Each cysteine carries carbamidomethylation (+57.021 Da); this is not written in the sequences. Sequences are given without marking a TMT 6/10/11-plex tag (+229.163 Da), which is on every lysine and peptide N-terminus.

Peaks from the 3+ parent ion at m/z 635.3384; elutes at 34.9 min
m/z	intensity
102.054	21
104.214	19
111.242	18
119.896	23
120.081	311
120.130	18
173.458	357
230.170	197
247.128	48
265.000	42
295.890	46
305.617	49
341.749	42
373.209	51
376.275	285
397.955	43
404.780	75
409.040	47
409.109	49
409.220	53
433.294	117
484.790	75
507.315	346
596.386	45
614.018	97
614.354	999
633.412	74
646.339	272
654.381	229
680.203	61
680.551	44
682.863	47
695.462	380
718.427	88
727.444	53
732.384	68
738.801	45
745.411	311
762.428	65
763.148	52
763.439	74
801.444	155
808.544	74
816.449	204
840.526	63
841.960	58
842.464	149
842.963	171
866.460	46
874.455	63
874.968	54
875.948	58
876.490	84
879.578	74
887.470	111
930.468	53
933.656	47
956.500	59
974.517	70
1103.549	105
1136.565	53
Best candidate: IGMDVAASEFFMK (0.99)
Formula: C81[13C]8H140N16[15N]2O23S2
Precursor error: -2.9 ppm
Backbone bonds with an ion: 9 of 12
Neutral mass: 1902.993 Da
Residues whose order the peaks leave open: I1-D4
Annotated peaks: y1 = 376.28, y2 = 507.32, y3 = 654.38, y4 = 801.44, b4 = 646.34, b5 = 745.41, b6 = 816.45, b7 = 887.47, b8 = 974.52, b9 = 1103.55, b8-H2O = 956.50, imm. E = 102.05, imm. F = 120.08, intact tag = 230.17

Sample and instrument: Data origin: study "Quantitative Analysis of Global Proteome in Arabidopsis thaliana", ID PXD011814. Sample: Arabidopsis thaliana. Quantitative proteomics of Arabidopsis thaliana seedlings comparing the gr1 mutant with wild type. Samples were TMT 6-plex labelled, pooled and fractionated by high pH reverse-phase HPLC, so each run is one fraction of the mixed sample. Recorded for this sample: material: seedling. The digesting enzyme was trypsin. The instrument in this experiment was Q Exactive; ions were fragmented by HCD.